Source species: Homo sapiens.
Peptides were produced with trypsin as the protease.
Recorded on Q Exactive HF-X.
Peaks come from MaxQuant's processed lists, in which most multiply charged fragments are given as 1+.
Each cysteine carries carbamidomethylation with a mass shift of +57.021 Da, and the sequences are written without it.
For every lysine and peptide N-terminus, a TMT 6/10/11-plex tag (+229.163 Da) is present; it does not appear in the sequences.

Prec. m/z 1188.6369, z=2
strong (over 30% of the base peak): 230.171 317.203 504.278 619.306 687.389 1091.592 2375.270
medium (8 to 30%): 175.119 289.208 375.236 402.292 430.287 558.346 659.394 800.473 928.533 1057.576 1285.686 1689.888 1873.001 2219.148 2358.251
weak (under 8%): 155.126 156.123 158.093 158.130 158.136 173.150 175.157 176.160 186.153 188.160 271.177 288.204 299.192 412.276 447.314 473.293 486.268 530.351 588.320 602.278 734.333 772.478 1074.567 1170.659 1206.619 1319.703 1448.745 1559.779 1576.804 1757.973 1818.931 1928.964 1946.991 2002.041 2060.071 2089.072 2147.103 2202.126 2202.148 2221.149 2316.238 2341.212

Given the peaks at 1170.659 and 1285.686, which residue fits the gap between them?
The peaks are 115.027 apart, matching aspartate (D) with residue mass 115.027.

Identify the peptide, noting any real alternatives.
{"SIQEIQELDKDDESLR": "99%"}

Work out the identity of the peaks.
230.171 → whole tag
504.278 → y4
317.203 → b1
1091.592 → y7
687.389 → b4
619.306 → y5
175.119 → y1
430.287 → b2
558.346 → b3
375.236 → y3
800.473 → b5
1285.686 → b9
402.292 → a2
1873.001 → b12
659.394 → a4
289.208 → a1
1057.576 → b7
928.533 → b6
1689.888 → y12
1319.703 → y9
1757.973 → b11
1576.804 → y11
1206.619 → y8
1448.745 → y10
2060.071 → y15
530.351 → a3
734.333 → y6
1818.931 → y13
288.204 → y2
1946.991 → y14
486.268 → y4-18
1559.779 → y11-17
772.478 → a5
1074.567 → y7-17
158.093 → y1-17
2002.041 → b13
588.320 → DKD internal
2202.148 → b15
2089.072 → b14
412.276 → b2-18
1928.964 → y14-18
271.177 → y2-17
1170.659 → b8
602.278 → y5-17
473.293 → DK internal

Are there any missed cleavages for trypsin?
Missed after K10; count 1.

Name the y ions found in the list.
y1, y2, y3, y4, y5, y6, y7, y8, y9, y10, y11, y12, y13, y14 and y15.

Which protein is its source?
Rho GDP-dissociation inhibitor 1 (ARHGDIA, P52565), residues 34 to 49.

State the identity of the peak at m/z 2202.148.
At m/z 2202.148: b15, corresponding to the first 15 residues (SIQEIQELDKDDESL), charge 1+.